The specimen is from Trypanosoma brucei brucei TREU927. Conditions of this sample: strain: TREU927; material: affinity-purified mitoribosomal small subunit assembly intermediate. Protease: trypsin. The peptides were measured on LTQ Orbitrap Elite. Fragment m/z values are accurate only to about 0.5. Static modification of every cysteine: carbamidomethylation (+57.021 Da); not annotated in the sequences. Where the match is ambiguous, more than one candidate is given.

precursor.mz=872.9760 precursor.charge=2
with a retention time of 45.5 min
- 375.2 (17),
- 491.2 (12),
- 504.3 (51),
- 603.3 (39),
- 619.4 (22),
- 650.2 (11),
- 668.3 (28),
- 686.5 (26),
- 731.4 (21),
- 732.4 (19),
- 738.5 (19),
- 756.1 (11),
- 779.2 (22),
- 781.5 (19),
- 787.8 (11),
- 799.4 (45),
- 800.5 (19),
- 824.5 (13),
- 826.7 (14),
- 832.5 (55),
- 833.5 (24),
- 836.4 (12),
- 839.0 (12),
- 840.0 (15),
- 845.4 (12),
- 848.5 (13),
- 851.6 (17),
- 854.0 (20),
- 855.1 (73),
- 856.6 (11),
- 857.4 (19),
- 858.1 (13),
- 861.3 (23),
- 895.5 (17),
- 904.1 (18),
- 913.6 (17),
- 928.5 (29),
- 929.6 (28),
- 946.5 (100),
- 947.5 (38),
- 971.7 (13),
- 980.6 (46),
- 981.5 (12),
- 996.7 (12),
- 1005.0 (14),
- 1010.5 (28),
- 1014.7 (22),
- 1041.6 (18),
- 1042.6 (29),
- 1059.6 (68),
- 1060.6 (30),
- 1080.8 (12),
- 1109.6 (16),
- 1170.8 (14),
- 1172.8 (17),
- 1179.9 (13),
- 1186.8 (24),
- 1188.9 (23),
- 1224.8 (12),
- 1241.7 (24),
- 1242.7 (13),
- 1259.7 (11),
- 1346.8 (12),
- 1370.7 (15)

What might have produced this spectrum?
AVVESSLLNTQVELSR (99%)

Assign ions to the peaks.
y(3) at 375.2, y(4) at 504.3, y(5) at 603.3, b(7)-H2O at 668.3, b(7) at 686.5, y(6) at 731.4, y(13)++ at 738.5, b(8)-H2O at 781.5, b(8) at 799.4, b(8) isotope at 800.5, y(7) at 832.5, y(7) isotope at 833.5, b(9)-H2O at 895.5, b(9) at 913.6, y(8)-H2O at 928.5, y(8) at 946.5, y(8) isotope at 947.5, b(10) at 1014.7, y(9)-H2O at 1041.6, y(9)-NH3 at 1042.6, y(9) at 1059.6, y(9) isotope at 1060.6, y(10) at 1172.8, b(12) at 1241.7, y(11) at 1259.7, y(12) at 1346.8, b(13) at 1370.7

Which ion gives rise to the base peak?
The identity of the m/z 946.5 peak is y(8): the last 8 residues (NTQVELSR), charge 1+.